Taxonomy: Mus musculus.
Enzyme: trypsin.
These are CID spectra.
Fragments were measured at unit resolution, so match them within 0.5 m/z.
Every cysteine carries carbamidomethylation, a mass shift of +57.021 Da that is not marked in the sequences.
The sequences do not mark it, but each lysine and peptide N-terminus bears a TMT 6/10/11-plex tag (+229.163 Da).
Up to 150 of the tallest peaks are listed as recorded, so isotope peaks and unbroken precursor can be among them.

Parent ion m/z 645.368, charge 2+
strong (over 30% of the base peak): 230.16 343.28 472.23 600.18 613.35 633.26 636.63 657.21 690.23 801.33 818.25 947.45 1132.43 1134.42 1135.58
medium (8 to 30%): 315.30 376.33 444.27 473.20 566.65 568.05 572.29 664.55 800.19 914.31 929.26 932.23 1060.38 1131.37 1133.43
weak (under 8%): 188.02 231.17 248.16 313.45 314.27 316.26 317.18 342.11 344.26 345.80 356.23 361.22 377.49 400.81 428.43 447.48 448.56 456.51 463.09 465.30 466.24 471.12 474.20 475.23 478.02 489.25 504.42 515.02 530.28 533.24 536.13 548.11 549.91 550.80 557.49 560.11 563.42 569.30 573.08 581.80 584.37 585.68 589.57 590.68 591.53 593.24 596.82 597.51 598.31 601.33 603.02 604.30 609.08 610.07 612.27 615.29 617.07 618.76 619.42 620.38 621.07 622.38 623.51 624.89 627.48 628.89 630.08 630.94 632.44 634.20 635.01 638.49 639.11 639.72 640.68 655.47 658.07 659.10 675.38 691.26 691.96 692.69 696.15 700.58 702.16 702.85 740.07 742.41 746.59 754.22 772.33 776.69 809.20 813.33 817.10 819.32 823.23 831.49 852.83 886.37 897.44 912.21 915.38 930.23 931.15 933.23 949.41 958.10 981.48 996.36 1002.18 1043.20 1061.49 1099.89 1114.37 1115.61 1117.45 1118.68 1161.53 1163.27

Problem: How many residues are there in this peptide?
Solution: It has 7 residues.

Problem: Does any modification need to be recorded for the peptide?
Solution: None.

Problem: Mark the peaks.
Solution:
376.33  y1 +K
536.13  y2 +C
633.26  y3 +P
690.23  y4 +G
818.25  y5 +Q
947.45  y6 +E
343.28  b1 +L
472.23  b2 +E
600.18  b3 +Q
657.21  b4 +G
914.31  b6 +PC
929.26  y6-H2O
315.30  a1
444.27  a2
572.29  a3
886.37  a6
636.63  prec-H2O(2+)
377.49  y1 13C
473.20  b2 13C
601.33  b3 13C
634.20  y3 13C
658.07  b4 13C
691.26  y4 13C
819.32  y5 13C
915.38  b6 13C
930.23  y6-H2O 13C

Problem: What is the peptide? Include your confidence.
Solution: LEQGPCK (99%)

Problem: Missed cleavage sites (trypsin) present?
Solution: Zero missed sites.

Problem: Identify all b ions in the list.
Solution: b1, b2, b3, b4 and b6.

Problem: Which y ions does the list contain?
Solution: y1, y2, y3, y4, y5 and y6.